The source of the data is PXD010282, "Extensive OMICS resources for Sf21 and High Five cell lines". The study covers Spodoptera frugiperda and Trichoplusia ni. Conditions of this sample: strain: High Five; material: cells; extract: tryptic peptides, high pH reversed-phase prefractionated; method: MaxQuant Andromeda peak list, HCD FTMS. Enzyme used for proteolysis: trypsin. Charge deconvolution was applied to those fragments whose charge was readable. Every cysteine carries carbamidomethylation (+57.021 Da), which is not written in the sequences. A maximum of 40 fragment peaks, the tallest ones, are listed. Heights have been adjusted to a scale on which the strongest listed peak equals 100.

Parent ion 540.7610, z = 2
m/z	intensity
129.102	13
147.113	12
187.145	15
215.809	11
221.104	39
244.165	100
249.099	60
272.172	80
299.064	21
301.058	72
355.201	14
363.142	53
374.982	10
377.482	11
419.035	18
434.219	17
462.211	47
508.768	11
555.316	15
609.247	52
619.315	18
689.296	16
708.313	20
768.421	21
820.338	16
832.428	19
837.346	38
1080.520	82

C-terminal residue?
K, lysine.

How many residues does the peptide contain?
The peptide has 9 residues.

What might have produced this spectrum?
[Gln->pyro-Glu]-QHNVM[Oxidation]VEPK
Probability correct: 0.99

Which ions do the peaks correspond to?
244.165 is y2, 1080.520 is prec, 249.099 is b2, 363.142 is b3, 609.247 is b5, 462.211 is b4, 221.104 is a2, 708.313 is b6, 832.428 is y7, 619.315 is y5, 434.219 is a4, 820.338 is b7-NH3, 555.316 is y5-CH4SO, 355.201 is y3-H2O, 129.102 is y1-H2O, 147.113 is y1